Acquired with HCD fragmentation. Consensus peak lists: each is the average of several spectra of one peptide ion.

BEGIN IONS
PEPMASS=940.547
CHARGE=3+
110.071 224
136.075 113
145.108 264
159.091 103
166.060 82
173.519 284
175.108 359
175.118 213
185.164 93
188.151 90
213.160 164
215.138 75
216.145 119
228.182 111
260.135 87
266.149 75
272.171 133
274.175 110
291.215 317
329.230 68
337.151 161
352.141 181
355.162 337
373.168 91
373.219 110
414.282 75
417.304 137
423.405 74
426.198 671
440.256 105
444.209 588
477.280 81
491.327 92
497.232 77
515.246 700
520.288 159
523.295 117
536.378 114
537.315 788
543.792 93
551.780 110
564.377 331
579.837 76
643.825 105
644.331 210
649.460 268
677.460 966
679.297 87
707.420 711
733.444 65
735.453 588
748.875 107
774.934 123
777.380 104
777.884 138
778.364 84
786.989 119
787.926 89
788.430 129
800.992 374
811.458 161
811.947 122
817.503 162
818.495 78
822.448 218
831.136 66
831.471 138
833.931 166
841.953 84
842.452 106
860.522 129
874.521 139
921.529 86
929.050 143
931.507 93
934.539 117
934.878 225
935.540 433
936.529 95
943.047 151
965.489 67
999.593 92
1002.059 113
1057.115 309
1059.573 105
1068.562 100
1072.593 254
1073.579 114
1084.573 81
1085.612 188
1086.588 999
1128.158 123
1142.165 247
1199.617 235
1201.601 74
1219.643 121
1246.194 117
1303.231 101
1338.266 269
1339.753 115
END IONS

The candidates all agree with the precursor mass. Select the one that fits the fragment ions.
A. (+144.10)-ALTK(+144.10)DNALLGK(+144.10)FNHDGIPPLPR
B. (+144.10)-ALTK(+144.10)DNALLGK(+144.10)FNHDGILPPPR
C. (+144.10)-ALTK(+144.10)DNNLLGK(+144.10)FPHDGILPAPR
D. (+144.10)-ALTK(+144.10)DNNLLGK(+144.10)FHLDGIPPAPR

(+144.10)-ALTK(+144.10)DNNLLGK(+144.10)FHLDGIPPAPR, labeled D.

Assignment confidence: near certain
Annotation: 537.315 -> y5, 707.420 -> y7, 935.540 -> y9, 800.992 -> b11²⁺, 1057.115 -> b15²⁺, 145.108 -> intact tag, 1072.593 -> y10, 1142.165 -> b17²⁺, 934.878 -> parent-NH3³⁺, 110.071 -> imm H, 822.448 -> y8, 175.118 -> y1, 1085.612 -> b16²⁺, 817.503 -> b5, 520.288 -> y5-NH3, 943.047 -> b13²⁺, 874.521 -> b12²⁺, 831.471 -> y14²⁺, 272.171 -> y2, 774.934 -> y13²⁺, 1219.643 -> y11, 216.145 -> b1, 1246.194 -> y20²⁺, 934.539 -> parent-H2O³⁺, 523.295 -> b7²⁺, 1073.579 -> y10 iso1, 1002.059 -> y17²⁺, 440.256 -> y4, 1059.573 -> y18²⁺, 936.529 -> y16-NH3²⁺, 999.593 -> b14²⁺, 188.151 -> a1, 818.495 -> b5 iso1, 579.837 -> b8²⁺, 266.149 -> PPA internal, 329.230 -> b2, 831.136 -> y20³⁺